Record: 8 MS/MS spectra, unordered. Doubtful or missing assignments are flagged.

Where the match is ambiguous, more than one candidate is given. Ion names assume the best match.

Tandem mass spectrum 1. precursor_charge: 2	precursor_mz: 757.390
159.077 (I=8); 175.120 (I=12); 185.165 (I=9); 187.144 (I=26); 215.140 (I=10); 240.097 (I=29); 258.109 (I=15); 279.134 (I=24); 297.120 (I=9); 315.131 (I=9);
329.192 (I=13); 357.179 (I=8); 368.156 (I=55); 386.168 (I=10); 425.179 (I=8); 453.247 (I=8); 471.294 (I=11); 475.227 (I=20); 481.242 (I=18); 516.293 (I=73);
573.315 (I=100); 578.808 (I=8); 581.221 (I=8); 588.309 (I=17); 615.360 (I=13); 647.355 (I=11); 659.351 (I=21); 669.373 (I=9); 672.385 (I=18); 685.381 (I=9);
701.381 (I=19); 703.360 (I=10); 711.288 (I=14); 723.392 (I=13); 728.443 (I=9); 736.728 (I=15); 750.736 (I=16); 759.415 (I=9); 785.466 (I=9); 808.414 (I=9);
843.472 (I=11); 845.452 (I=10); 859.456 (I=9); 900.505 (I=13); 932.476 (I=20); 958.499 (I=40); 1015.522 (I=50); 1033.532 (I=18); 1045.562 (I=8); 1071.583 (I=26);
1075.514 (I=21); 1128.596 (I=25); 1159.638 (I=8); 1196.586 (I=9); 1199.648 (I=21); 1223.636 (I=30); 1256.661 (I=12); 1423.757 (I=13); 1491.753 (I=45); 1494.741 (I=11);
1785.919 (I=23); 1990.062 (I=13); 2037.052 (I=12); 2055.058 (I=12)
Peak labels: none made
First choice: unidentified

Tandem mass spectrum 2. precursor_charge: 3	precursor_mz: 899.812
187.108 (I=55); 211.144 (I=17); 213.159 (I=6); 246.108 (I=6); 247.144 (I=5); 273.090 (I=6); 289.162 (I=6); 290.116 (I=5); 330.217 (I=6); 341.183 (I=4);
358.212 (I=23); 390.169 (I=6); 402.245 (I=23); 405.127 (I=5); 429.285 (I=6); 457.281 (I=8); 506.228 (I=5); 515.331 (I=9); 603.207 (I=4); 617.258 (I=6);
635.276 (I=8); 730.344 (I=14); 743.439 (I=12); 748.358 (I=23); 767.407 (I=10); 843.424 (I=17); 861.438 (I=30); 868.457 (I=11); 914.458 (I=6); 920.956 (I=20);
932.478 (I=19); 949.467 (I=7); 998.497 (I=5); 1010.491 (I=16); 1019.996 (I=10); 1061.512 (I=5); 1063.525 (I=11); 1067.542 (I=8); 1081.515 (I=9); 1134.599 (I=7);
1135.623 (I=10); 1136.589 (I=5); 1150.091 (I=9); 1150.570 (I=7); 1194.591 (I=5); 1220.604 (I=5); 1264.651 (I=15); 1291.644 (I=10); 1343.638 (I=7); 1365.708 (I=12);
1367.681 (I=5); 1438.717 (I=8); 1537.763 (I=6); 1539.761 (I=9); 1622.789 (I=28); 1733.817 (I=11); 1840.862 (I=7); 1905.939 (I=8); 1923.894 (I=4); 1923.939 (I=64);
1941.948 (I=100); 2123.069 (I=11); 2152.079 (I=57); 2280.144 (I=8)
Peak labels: 187.108 = y(2) | 211.144 = internal-PL | 213.159 = internal-VI | 246.108 = b(3) | 247.144 = internal-FV | 341.183 = b(4)-H2O | 358.212 = internal-PLF | 390.169 = internal-IM[+15.9949]E | 457.281 = internal-PLFV | 506.228 = b(5) | 617.258 = b(6)-H2O | 635.276 = b(6) | 730.344 = b(7)-H2O | 748.358 = b(7) | 843.424 = b(8)-H2O | 861.438 = b(8) | 914.458 = b(9)-H2O | 920.956 = b(18) 2+ | 932.478 = b(9) | 1019.996 = b(20) 2+ | 1061.512 = b(10) | 1067.542 = b(21)-H2O 2+ | 1150.091 = b(22) 2+ | 1343.638 = b(13) | 1539.761 = b(15) | 1923.939 = b(19)-H2O | 1941.948 = b(19) | 2152.079 = b(21)
First choice: SGTIM[+15.9949]ELLAED[-18.0106]GKPVSVDTPLFVIAP
Confidence: likely, 70%
Close rivals: SGTIM[+15.9949]ELLAEDGKPVSVD[-18.0106]TPLFVIAP - unlikely, 10%

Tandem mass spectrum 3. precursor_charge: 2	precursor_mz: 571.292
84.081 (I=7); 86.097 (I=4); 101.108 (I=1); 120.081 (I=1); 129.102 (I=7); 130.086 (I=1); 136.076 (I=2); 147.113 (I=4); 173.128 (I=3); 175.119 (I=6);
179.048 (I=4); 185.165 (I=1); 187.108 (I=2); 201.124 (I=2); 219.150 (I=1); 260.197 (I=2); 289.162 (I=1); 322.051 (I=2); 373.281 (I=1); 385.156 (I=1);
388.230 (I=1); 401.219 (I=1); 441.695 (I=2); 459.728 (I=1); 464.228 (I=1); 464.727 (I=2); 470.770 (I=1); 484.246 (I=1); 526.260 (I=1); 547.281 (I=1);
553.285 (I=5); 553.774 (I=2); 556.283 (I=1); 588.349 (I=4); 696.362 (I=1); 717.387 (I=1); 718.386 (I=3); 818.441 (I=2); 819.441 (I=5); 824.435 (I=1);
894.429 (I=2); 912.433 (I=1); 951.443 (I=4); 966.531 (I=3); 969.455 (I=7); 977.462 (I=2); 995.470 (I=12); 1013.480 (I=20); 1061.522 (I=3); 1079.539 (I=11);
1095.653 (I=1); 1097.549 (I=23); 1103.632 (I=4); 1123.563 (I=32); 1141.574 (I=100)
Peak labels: 84.081 = immonium K-NH3 | 86.097 = immonium L/I | 101.108 = a(1) | 129.102 = y(1)-H2O | 130.086 = y(1)-NH3 | 147.113 = y(1) | 260.197 = y(2) | 373.281 = y(3) | 385.156 = b(7) 2+ | 441.695 = b(8) 2+ | 526.260 = y(4) | 696.362 = y(6) | 894.429 = y(8)-H2O | 912.433 = y(8) | 977.462 = b(9)-H2O | 995.470 = b(9) | 1013.480 = y(9) | 1141.574 = parent
First choice: KTSEAVDILK and a calcium ion in place of two protons (+37.947 Da), position not fixed by the fragments
Confidence: probable, 90%

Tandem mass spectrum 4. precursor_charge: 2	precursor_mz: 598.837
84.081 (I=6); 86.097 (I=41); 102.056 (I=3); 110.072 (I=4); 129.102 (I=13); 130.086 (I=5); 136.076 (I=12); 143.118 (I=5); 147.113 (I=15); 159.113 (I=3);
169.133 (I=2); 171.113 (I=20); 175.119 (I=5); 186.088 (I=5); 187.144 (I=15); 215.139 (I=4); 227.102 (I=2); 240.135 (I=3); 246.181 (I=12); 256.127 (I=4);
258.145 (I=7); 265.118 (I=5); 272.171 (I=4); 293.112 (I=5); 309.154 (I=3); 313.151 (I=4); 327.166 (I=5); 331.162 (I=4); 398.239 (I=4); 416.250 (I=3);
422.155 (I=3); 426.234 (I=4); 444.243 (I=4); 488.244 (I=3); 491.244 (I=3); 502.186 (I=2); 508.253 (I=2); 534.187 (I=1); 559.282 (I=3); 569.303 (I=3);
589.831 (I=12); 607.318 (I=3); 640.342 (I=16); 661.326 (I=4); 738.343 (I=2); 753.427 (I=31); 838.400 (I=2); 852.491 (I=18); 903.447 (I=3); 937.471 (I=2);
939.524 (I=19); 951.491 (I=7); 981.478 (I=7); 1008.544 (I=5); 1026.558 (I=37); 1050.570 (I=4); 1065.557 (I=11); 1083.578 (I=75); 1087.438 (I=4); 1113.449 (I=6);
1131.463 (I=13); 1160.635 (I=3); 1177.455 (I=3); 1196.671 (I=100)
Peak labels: 84.081 = immonium K-NH3 | 86.097 = immonium L/I | 102.056 = immonium E | 110.072 = immonium H | 129.102 = y(1)-H2O | 130.086 = y(1)-NH3 | 143.118 = a(2) | 147.113 = y(1) | 171.113 = b(2) | 240.135 = b(3)-H2O | 246.181 = y(2) | 258.145 = b(3) | 327.166 = b(4)-H2O | 331.162 = internal-GSSV | 416.250 = a(5) | 426.234 = b(5)-H2O | 444.243 = b(5) | 508.253 = internal-IAH[+57.0215]E | 569.303 = y(4) | 589.831 = parent-H2O 2+ | 640.342 = y(5) | 753.427 = y(6) | 852.491 = y(7) | 939.524 = y(8) | 951.491 = b(9) | 1008.544 = y(9)-H2O | 1026.558 = y(9) | 1083.578 = y(10) | 1196.671 = parent
First choice: IGSSVIAH[+57.0215]EVK
Confidence: possible, 50%
Close rivals: IGSSVIAHE[+57.0215]VK - unlikely, 25%

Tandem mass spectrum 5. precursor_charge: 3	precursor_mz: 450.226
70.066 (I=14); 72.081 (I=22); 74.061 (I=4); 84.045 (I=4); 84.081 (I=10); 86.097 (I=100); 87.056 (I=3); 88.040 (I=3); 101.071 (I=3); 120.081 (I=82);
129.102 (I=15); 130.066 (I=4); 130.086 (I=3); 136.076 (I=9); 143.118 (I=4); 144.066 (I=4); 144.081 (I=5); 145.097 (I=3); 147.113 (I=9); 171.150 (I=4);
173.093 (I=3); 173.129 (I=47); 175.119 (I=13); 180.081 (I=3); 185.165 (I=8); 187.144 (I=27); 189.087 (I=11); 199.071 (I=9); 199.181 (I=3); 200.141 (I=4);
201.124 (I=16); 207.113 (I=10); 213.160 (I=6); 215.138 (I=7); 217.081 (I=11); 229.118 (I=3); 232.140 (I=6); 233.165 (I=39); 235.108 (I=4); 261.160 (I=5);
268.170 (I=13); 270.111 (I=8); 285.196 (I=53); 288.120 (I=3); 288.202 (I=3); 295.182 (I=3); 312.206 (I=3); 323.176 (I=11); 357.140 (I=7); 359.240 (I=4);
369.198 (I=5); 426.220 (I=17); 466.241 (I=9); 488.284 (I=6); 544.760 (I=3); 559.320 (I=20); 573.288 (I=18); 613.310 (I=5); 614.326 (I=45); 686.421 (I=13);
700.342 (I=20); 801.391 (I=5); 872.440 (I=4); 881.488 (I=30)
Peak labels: 74.061 = immonium T | 86.097 = immonium L/I | 88.040 = immonium D | 120.081 = immonium F | 175.119 = y(1) | 232.140 = y(2) | 233.165 = a(2) | 261.160 = b(2) | 288.120 = internal-DTA | 369.198 = y(3) | 426.220 = y(4) | 544.760 = y(10) 2+ | 573.288 = y(5) | 801.391 = y(7) | 872.440 = y(8)
First choice: FIDTAS[+27.9949]IFGHGR
Confidence: likely, 75%

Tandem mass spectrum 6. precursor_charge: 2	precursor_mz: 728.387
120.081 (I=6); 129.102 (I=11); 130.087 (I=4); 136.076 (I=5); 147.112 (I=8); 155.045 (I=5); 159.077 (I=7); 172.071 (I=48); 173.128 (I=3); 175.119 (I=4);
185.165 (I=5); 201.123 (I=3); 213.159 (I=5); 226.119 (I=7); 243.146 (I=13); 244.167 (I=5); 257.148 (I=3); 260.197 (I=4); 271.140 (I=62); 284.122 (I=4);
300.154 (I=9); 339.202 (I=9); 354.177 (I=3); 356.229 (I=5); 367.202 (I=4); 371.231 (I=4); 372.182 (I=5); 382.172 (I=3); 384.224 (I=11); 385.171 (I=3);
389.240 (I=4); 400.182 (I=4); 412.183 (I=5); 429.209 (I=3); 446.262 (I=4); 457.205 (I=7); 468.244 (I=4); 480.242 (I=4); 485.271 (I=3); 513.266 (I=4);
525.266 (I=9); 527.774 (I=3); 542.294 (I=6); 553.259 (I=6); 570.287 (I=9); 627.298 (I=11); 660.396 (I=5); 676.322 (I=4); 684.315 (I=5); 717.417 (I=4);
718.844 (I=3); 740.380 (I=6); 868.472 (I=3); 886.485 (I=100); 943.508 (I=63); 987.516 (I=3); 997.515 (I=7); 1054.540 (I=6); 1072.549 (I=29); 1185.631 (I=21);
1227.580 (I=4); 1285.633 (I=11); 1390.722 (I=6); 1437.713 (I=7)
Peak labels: 129.102 = y(1)-H2O | 130.087 = y(1)-NH3 | 147.112 = y(1) | 155.045 = b(2)-NH3 | 159.077 = internal-GT | 172.071 = b(2) | 185.165 = internal-VL-CO | 213.159 = internal-VL | 243.146 = a(3) | 260.197 = y(2) | 271.140 = b(3) | 284.122 = internal-E[+57.0215]P | 300.154 = internal-LE[+57.0215] | 356.229 = a(4) | 367.202 = b(4)-NH3 | 371.231 = y(3)-H2O | 384.224 = b(4) | 385.171 = internal-PEGT | 389.240 = y(3) | 513.266 = internal-NVLE[+57.0215] | 527.774 = y(9)-H2O 2+ | 542.294 = a(5) | 553.259 = b(5)-NH3 | 570.287 = b(5) | 627.298 = internal-PEGTIE | 660.396 = y(6) | 868.472 = y(8)-H2O | 886.485 = y(8) | 1054.540 = y(9)-H2O | 1072.549 = y(9) | 1185.631 = y(10)
First choice: GNVLE[+57.0215]PEGTIEIK
Confidence: likely, 70%

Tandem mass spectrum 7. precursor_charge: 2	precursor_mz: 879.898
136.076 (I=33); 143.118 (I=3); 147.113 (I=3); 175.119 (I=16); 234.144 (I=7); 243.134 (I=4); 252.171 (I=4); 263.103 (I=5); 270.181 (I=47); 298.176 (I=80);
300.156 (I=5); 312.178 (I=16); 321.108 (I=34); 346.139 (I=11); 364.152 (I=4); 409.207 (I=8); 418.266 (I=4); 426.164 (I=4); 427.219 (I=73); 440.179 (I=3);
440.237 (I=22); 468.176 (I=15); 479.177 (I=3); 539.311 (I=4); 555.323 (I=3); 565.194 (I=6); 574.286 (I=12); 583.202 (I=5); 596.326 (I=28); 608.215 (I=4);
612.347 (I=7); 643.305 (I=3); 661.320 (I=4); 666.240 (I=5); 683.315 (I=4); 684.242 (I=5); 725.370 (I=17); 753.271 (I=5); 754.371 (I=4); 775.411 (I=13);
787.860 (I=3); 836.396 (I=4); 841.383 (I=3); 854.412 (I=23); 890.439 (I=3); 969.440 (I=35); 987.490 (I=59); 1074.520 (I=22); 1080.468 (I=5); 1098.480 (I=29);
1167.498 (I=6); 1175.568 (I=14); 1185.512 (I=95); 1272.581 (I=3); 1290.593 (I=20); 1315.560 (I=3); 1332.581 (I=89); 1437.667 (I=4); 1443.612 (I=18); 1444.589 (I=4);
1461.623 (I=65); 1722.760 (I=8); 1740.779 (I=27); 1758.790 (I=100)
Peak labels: 175.119 = y(1) | 243.134 = internal-IE | 270.181 = a(3) | 298.176 = b(3) | 300.156 = internal-GIE | 312.178 = y(2) | 346.139 = internal-EFS-H2O | 364.152 = internal-EFS | 409.207 = b(4)-H2O | 427.219 = b(4) | 440.237 = y(3) | 479.177 = internal-FSED | 574.286 = b(5) | 596.326 = y(5) | 643.305 = b(6)-H2O | 661.320 = b(6) | 725.370 = y(6) | 787.860 = y(13) 2+ | 836.396 = y(7)-H2O | 854.412 = y(7) | 969.440 = y(8) | 1080.468 = y(9)-H2O | 1098.480 = y(9) | 1167.498 = y(10)-H2O | 1185.512 = y(10) | 1315.560 = y(11)-NH3 | 1332.581 = y(11) | 1443.612 = y(12)-H2O | 1444.589 = y(12)-NH3 | 1461.623 = y(12) | 1758.790 = parent
First choice: [+27.9949]-VGIEFSEDEEGVQHR
Confidence: probable, 90%
Mods: formylation on the N-terminus; Calculated monoisotopic mass: 1757.7857 Da; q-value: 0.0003

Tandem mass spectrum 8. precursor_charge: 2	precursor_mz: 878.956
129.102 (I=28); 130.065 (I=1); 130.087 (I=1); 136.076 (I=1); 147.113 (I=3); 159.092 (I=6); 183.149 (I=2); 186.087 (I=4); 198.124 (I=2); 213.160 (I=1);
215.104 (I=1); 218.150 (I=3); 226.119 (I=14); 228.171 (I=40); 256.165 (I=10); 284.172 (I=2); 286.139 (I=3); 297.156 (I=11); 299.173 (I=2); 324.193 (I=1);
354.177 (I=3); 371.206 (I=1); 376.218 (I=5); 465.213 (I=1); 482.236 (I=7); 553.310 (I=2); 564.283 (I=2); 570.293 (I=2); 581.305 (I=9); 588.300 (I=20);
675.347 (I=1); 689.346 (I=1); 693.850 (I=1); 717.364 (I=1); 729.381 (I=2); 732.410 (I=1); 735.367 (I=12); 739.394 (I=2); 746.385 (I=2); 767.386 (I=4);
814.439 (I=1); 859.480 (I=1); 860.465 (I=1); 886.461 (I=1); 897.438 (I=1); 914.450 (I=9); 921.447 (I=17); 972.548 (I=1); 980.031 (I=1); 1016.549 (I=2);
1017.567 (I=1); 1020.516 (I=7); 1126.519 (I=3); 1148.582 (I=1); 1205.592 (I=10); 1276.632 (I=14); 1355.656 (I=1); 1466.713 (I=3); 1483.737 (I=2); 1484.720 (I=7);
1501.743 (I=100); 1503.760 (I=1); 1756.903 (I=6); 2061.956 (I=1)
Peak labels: 129.102 = a(1) | 130.087 = y(1)-NH3 | 147.113 = y(1) | 159.092 = immonium W | 186.087 = internal-GQ | 198.124 = internal-PQ-CO | 218.150 = y(2) | 226.119 = internal-PQ | 228.171 = a(2) | 256.165 = b(2) | 297.156 = internal-PQA | 354.177 = internal-PQAG | 376.218 = y(4) | 482.236 = internal-PQAGQ | 570.293 = y(6)-H2O | 581.305 = internal-PQAGQV | 588.300 = y(6) | 693.850 = y(13)-H2O 2+ | 735.367 = y(7) | 921.447 = y(8) | 1020.516 = y(9) | 1148.582 = y(10) | 1205.592 = y(11) | 1276.632 = y(12) | 1483.737 = y(14)-H2O | 1484.720 = y(14)-NH3 | 1501.743 = y(14) | 1756.903 = parent
First choice: [+57.0215]-VVPQAGQVWFPDSAAK
Confidence: likely, 70%

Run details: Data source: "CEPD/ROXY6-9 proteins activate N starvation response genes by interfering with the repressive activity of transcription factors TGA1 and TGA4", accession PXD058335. Organism(s): Arabidopsis thaliana. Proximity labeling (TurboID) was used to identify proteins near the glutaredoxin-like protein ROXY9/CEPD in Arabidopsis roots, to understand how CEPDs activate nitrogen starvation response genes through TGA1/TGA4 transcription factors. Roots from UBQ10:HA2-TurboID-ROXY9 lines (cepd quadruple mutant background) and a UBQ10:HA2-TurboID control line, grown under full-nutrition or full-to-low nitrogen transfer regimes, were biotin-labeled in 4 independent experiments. Proteolysis was carried out with trypsin. The instrument used was Q Exactive HF. These are deconvoluted peaks, so an ion of higher charge, the precursor included, can appear at its 1+ m/z.